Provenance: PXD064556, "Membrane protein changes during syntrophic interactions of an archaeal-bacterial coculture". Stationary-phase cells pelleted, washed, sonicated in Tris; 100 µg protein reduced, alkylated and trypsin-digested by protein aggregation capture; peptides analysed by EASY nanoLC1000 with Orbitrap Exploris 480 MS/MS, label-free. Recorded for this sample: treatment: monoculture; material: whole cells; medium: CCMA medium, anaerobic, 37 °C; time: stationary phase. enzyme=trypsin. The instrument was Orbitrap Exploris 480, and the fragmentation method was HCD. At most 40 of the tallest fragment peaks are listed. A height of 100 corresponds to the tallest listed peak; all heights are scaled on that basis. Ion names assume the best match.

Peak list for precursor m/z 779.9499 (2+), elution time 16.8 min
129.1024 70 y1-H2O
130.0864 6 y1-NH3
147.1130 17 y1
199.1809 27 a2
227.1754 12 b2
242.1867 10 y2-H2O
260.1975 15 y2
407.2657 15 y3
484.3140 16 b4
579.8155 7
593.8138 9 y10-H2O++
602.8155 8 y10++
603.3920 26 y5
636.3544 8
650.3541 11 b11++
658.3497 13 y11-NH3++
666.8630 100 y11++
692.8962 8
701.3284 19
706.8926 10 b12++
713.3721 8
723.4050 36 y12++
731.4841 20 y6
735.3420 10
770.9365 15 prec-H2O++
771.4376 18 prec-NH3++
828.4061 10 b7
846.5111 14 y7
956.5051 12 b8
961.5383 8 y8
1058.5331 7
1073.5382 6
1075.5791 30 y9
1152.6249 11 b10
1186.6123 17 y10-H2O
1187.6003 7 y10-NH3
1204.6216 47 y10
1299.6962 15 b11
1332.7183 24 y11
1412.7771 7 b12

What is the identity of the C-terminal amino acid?
Lysine, K.

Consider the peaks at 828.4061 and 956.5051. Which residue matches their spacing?
Difference 128.0990, in line with lysine (K) (residue mass 128.0950).

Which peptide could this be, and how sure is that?
ILKENDDKPVFIK
Confidence in the match: almost certain

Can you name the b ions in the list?
b2, b4, b7, b8, b10, b11 and b12.

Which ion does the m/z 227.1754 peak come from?
That peak, m/z 227.1754, is b2: the first 2 residues (IL), charge 1+.